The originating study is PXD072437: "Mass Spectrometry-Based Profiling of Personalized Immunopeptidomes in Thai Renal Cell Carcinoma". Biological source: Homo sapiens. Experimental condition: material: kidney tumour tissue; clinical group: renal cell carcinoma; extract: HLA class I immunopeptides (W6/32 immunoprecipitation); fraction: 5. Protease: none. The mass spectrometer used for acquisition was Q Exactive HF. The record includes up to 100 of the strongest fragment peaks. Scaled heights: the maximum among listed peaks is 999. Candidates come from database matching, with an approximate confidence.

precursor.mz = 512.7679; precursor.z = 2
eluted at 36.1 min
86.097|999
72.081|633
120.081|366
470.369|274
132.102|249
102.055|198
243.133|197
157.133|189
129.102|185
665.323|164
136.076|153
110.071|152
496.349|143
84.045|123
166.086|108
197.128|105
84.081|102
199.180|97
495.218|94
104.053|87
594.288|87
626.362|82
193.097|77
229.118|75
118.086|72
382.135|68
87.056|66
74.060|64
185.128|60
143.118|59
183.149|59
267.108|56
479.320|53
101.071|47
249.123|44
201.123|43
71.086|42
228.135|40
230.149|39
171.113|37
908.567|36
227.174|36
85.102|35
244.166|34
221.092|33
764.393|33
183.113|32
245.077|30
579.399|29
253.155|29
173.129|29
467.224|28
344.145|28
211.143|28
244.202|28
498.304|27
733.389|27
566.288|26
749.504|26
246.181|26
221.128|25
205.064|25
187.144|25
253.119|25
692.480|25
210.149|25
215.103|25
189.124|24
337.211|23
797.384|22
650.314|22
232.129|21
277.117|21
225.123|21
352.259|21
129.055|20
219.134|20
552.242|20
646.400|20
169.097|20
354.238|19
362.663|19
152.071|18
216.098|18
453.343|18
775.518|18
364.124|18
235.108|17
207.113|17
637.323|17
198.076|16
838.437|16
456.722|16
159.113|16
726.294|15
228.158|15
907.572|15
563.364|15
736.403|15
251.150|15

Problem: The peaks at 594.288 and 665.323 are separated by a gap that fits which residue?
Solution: The interval measures 71.035 and matches alanine (A), residue mass 71.037.

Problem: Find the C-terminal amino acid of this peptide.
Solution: The residue is leucine or isoleucine (L/I).

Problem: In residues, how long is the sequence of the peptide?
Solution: It has 9 residues.

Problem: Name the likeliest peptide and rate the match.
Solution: HEDIVAVEL 99%

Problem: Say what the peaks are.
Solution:
mz,ion
132.102,y1 +L
267.108,b2 +HE
382.135,b3 +D
495.218,b4 +I
594.288,b5 +V
665.323,b6 +A
764.393,b7 +V
243.133,y2-H2O
364.124,b3-H2O
467.224,a4
736.403,a7
72.081,immonium V
84.045,immonium E-H2O
86.097,immonium L/I
102.055,immonium E
110.071,immonium H

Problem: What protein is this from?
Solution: Exosome complex exonuclease RRP44 (DIS3, Q9Y2L1), residues 288 to 296.

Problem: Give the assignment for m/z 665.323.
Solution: m/z 665.323: b6, the first 6 residues (HEDIVA), charge 1+.

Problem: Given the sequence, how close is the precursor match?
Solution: The m/z should be 512.7691 in theory, so the error is -2.4 ppm.